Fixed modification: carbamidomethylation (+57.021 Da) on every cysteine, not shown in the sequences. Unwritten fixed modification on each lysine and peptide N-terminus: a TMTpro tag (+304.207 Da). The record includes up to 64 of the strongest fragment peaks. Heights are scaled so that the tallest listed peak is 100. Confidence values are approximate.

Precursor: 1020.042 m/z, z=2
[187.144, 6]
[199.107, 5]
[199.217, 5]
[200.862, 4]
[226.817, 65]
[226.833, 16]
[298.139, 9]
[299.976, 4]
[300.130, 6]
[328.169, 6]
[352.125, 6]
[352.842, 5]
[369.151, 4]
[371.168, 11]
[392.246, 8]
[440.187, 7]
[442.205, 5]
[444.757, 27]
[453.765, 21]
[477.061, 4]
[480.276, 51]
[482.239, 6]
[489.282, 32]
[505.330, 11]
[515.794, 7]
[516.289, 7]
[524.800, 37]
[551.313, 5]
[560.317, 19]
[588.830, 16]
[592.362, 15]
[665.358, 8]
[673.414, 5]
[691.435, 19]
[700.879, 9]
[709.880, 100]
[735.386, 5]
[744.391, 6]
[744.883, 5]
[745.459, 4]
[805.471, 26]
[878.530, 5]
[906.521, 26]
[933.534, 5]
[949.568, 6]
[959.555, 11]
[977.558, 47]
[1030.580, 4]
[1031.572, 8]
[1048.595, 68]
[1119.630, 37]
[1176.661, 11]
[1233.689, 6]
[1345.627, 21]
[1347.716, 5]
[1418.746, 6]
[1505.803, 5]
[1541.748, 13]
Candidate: SLSVNTAAAGGNASLMTIG - very high
Modifications: only the fixed ones | Formula: C79[13C]7H148N22[15N]2O30S | Theoretical neutral mass: 2038.0689 Da | Explained intensity: 38% | Backbone bonds with an ion: 14 of 18 | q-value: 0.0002 | Neutral mass: 2038.069 Da
Ions assigned: b1 392.246, b2 505.330, b3 592.362, b4 691.435, b5 805.471, b6 906.521, b7 977.558, b8 1048.595, b9 1119.630, b10 1176.661, b11 1233.689, b12 1347.716, b13 1418.746, b14 1505.803, y5-H2O 516.289, b4-H2O 673.414, b7-H2O 959.555, b8-H2O 1030.580, b8-NH3 1031.572, a6 878.530, a7 949.568, int. AGGN 300.130

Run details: Enzyme used for proteolysis: trypsin. These spectra were measured on Orbitrap Fusion Lumos.